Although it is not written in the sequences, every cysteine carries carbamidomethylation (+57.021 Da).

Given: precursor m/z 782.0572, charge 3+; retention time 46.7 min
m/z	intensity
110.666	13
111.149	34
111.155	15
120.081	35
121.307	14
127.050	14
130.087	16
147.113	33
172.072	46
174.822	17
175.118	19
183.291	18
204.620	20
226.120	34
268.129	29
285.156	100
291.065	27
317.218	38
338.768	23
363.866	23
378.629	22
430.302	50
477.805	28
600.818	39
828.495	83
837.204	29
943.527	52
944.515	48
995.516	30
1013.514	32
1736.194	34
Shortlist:
1) NGLLTN[Deamidated]HYVCEVDGQNVIGLK (0.90)
Modifications: deamidation on N6 | Calculated mass: 2343.1529 Da | Precursor error: -1.3 ppm | Source protein: Syntenin-2 (SDCBP2, Q9H190) | Protein positions: 224-244 | Species: Homo sapiens | Observed mass: 2343.150 Da | Order taken from the database: N1-G2, L4-V9, C10-V12, G14-V17, G19-L20
Assignments:
130.09 y1-NH3
147.11 y1
172.07 b2
268.13 b3-NH3
285.16 b3
317.22 y3
430.30 y4
828.50 y8
943.53 y9
1013.51 b9

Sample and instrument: The biological material was derived from Homo sapiens. Protease used: trypsin. Fragmentation was carried out by HCD.